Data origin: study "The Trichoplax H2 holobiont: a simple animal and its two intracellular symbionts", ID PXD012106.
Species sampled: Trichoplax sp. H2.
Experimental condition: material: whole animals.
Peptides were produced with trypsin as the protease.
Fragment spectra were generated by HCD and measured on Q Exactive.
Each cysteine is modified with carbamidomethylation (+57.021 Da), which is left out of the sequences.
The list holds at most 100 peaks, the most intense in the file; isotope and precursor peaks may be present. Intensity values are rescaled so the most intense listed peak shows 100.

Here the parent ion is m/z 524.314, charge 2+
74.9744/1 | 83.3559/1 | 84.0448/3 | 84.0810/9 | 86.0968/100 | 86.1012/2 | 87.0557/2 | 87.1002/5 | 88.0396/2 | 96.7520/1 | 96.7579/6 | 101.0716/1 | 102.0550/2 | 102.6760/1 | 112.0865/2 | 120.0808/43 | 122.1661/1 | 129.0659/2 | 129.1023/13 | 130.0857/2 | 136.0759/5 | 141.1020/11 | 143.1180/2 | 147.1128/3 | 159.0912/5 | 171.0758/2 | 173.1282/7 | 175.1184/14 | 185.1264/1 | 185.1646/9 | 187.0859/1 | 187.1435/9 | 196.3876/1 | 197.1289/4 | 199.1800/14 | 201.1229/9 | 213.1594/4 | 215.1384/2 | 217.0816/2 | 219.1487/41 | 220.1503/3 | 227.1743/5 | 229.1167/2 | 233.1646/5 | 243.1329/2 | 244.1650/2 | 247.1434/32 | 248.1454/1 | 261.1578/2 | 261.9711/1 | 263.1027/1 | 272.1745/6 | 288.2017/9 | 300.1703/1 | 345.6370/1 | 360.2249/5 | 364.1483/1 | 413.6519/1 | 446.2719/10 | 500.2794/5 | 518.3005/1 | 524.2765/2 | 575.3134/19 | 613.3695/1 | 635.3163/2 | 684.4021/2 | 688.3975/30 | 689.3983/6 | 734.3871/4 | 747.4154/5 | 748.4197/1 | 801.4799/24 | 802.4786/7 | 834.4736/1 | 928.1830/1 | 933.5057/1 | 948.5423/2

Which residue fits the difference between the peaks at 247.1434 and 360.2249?
They sit 113.0815 apart, and that matches leucine or isoleucine (L/I) (residue mass 113.0841).

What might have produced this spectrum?
VFIIESIAR
Confidence in the match: near certain

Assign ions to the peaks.
immonium E-H2O 84.0448; immonium L/I 86.0968; immonium L/I isotope 87.1002; immonium E 102.0550; immonium R-NH3 112.0865; immonium F 120.0808; int SI-CO 173.1282; y1 175.1184; int IA 185.1264; int II-CO 199.1800; int SI 201.1229; int IE-CO 215.1384; int ES 217.0816; a2 219.1487; a2 isotope 220.1503; int II 227.1743; int FI-CO 233.1646; int IE 243.1329; b2 247.1434; b2 isotope 248.1454; int FI 261.1578; b3 360.2249; y4 446.2719; y5 575.3134; y6 688.3975; y6 isotope 689.3983; y7 801.4799; y7 isotope 802.4786; y8 948.5423

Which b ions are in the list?
b2 and b3.